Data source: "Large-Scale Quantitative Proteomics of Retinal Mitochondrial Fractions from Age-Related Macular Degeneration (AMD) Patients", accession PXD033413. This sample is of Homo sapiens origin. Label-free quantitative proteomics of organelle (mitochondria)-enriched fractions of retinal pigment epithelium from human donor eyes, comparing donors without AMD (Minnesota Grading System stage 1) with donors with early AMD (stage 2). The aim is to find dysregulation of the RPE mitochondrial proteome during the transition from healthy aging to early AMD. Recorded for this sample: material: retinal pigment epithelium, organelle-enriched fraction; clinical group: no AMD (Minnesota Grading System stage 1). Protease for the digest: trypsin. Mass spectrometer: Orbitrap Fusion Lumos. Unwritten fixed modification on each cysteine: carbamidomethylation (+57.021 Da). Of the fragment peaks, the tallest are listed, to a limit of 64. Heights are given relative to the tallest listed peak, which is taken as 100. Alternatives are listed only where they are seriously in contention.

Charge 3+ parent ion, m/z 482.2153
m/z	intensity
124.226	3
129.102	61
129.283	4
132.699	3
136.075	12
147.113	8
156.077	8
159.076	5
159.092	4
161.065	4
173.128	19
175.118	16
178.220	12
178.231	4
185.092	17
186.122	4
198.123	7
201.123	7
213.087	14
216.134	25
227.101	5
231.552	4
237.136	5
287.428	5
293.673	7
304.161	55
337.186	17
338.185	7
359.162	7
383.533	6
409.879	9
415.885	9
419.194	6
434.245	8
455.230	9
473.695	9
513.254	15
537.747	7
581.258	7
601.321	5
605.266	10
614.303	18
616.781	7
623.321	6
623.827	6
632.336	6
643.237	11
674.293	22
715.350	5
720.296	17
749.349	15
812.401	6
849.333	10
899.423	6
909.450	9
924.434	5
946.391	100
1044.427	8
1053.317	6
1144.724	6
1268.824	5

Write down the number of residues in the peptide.
It contains 12 residues.

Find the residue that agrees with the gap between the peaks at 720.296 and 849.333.
Subtraction gives 129.037, which matches the residue mass of glutamate (E) (129.043).

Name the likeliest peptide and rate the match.
1. PDASKPEDWDER: 99%

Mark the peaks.
y1 175.12; y2 304.16; y3 419.19; y4 605.27; y5 720.30; y6 849.33; y7 946.39; y7++ 473.70; y8++ 537.75; y9++ 581.26; y10++ 616.78; y11++ 674.29; b2 213.09; a2 185.09; int. AS 159.08; int. SK-H2O 198.12; int. SK 216.13; int. PE 227.10; int. PEDWD 643.24; imm(W) 159.09

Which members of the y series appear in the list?
y1, y2, y3, y4, y5, y6, y7, y8, y9, y10 and y11.